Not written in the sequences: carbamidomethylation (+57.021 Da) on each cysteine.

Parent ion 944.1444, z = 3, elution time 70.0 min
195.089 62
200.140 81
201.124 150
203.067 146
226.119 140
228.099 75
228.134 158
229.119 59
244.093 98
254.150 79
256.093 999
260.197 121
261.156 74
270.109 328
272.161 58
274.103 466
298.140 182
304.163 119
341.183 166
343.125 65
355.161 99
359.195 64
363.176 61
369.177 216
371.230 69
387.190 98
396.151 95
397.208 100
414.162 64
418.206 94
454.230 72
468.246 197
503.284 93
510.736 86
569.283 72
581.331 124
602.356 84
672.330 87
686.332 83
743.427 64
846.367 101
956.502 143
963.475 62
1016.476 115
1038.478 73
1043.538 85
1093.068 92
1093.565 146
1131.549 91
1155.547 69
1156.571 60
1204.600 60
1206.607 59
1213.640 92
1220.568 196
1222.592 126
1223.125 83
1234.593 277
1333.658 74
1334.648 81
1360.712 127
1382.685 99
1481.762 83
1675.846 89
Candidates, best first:
1. DSAISATPAEVLGHVFGLSPQEVNELK plus a sodium ion in place of a proton (+21.982 Da), site not determined: probable, 90%
Measured neutral mass: 2829.411 Da
Matched peaks:
int(GH) 195.089
int(IS) 201.124
b2 203.067
int(PQ) 226.119
int(EV) 229.119
int(NE) 244.093
int(SAI-H2O) 254.150
b3-H2O 256.093
y2 260.197
int(SAI) 272.161
b3 274.103
int(ATPA) 341.183
int(PQE) 355.161
a4 359.195
b4-H2O 369.177
y3-H2O 371.230
b4 387.190
int(PQEV) 454.230
y4 503.284
y5 602.356
b14(2+) 686.332
y8 956.502
y9 1043.538
y20(2+) 1093.068
y20(2+) isotope 1093.565
a13 1206.607
y11 1213.640
b13 1234.593
b26-H2O(2+) 1333.658
y12 1360.712

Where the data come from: Protein digestion was performed with trypsin. The fragmentation method was HCD.